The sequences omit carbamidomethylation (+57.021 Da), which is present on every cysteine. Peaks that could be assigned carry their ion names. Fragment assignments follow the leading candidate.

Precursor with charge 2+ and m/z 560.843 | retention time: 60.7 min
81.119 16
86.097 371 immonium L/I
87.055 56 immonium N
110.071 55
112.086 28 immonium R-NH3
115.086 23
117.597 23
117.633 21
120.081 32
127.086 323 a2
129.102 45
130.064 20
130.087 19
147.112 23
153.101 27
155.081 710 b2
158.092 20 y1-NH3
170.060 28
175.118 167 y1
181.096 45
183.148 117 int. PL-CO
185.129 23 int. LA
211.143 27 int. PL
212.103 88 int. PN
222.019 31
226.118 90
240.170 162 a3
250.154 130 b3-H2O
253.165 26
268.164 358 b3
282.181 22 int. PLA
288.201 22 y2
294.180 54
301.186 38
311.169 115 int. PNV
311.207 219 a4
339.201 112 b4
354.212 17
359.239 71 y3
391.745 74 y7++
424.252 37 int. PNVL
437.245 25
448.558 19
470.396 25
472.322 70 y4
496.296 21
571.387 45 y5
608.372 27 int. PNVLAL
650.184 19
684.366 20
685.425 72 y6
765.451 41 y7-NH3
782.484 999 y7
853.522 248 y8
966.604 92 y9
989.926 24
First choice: GPLAPNVLALR
Certainty: very high
Modified residues: none; Chemical formula: C51H89N15O13; Calculated mass: 1119.6764 Da; Share of listed intensity explained: 86%; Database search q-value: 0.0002; Stretches of unproven order: G1-P2

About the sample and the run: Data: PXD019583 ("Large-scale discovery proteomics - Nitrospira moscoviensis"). The sample material stems from Nitrospira moscoviensis. Experimental condition: run type: fraction series; strain: M-1; genome: NZ_CP011801.1; material: cells; medium: NOB mineral salts medium with nitrite; setting: membrane bioreactor, steady state; extract: soluble protein fraction, high pH reversed-phase fractionated; fraction: high pH fraction 7. Protease: trypsin. The experiment used Q Exactive as its mass spectrometer.